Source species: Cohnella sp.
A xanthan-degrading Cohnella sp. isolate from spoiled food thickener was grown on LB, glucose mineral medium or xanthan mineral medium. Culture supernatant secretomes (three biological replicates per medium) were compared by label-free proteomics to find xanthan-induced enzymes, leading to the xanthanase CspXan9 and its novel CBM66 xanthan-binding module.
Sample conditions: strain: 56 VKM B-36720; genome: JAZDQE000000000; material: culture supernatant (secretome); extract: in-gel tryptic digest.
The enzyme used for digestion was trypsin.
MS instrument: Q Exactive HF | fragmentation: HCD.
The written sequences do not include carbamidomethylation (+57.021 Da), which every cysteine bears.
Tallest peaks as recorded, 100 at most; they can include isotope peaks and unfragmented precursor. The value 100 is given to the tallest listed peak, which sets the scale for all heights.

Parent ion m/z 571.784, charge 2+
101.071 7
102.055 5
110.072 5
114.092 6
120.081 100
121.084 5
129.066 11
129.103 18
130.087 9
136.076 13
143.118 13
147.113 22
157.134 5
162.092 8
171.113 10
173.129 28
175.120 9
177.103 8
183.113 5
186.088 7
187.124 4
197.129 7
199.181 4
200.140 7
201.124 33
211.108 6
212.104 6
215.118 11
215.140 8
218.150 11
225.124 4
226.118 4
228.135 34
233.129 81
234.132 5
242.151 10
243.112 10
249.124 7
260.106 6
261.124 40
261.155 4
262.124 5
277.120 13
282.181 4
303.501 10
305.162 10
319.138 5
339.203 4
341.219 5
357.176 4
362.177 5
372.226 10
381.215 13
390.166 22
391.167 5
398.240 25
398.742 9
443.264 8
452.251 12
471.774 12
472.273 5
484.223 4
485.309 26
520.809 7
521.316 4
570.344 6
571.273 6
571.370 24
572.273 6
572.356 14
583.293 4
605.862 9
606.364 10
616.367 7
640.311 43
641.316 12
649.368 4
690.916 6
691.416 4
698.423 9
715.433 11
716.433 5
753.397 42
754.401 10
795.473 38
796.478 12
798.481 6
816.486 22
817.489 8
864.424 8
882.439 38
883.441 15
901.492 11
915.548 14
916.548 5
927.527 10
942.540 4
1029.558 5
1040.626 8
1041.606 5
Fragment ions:
m/z 147.113: y1+
m/z 218.150: y2+
m/z 381.215: y3+
m/z 452.251: y4+
m/z 583.293: y5+
m/z 640.311: y6+
m/z 753.397: y7+
m/z 882.439: y8+
m/z 261.124: b2+
m/z 390.166: b3+
m/z 129.103: y1-H2O+
m/z 130.087: y1-NH3+
m/z 200.140: y2-H2O+
m/z 201.124: y2-NH3+
m/z 864.424: y8-H2O+
m/z 243.112: b2-H2O+
m/z 233.129: a2+
m/z 143.118: int IG-CO
m/z 171.113: int IG
m/z 249.124: int FE-CO
m/z 260.106: int GMA
m/z 277.120: int FE
m/z 102.055: Imm-E
m/z 120.081: Imm-F
m/z 136.076: Imm-Y
m/z 121.084: Imm-F 13C
m/z 234.132: a2+ 13C
m/z 262.124: b2+ 13C
m/z 391.167: b3+ 13C
m/z 641.316: y6+ 13C
m/z 754.401: y7+ 13C
m/z 883.441: y8+ 13C
Best hit: (ac)-AFEIGMAYAK (prob. 75%)
Observed mass: 1141.553 Da